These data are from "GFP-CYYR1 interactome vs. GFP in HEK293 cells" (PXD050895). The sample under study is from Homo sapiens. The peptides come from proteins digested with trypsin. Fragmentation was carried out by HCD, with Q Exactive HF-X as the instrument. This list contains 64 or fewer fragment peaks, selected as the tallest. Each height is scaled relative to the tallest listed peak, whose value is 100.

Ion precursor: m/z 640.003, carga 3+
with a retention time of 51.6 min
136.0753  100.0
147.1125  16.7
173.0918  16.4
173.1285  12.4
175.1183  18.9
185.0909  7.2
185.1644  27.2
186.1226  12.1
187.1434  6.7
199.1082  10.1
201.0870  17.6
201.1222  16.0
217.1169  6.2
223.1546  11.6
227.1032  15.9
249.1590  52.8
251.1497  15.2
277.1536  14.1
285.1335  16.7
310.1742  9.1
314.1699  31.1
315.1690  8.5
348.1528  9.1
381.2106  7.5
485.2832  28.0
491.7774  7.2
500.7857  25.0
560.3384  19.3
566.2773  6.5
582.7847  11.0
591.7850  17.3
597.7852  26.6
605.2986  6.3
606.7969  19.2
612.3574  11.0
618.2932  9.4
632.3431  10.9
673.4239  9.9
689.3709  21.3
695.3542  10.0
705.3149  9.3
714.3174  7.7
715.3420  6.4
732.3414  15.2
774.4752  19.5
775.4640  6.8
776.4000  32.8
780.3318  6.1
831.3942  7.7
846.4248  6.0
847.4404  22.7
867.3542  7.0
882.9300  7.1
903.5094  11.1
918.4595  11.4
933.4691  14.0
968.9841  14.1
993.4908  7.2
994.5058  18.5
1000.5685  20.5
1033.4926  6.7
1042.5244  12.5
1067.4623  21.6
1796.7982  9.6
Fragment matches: y(9)^2+ (500.7857), y(9) (1000.5685), y(7) (774.4752), y(5) (560.3384), y(1) (147.1125), b(7) (732.3414), a(2) (186.1226), y(8) (903.5094), y(6) (673.4239), b(7)-H2O (714.3174), b(8) (831.3942), y(9)-H2O^2+ (491.7774)
Match: NVKEGCTVSPETISLNVK (0.90)
Modifications: none; Molecular formula: C81H140N22O29S; Matched intensity: 17%; Cleavages seen: 8 of 17; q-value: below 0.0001; From protein: Dynamin-like GTPase OPA1, mitochondrial (OPA1, O60313); Protein positions: 370-387